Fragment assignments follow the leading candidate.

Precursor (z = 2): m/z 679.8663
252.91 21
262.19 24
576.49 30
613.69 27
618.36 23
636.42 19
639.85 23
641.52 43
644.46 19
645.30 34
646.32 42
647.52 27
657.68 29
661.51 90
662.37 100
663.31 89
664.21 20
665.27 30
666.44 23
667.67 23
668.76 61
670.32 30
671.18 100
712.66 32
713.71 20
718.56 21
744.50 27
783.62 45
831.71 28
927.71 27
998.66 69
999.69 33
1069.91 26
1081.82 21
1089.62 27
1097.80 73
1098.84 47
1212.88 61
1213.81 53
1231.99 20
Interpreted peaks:
262.19 y2
576.49 y6
647.52 y7
718.56 y8
831.71 y9
1089.62 y11
641.52 b5
712.66 b6
783.62 b7
927.71 b9
998.66 b10
1097.80 b11
1212.88 b12
671.18 p-18(2+)
999.69 b10 iso1
1098.84 b11 iso1
1213.81 b12 iso1
Match: IREEIAAGSAVDK
Conf.: near certain
Theoretical neutral mass: 1357.7201 Da; Bond coverage: 9 of 12; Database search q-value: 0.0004; Organism: Butyrivibrio fibrisolvens; Neutral mass: 1357.718 Da; Residues the ladder does not order: I1-R2, G8-S9

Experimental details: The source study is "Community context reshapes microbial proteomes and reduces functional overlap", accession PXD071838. Pellets sonicated, supernatant proteins enriched with StrataClean beads; SDS-PAGE lanes cut and in-gel digested (pairwise pellets: S-Trap plus basic pH RP fractionation). C18 nanoLC 100 min gradient, CID on LTQ Orbitrap, Orbitrap Velos Pro or Orbitrap Elite. The digesting enzyme was trypsin. These are CID spectra. Expect fragment mass errors of up to 0.5 m/z.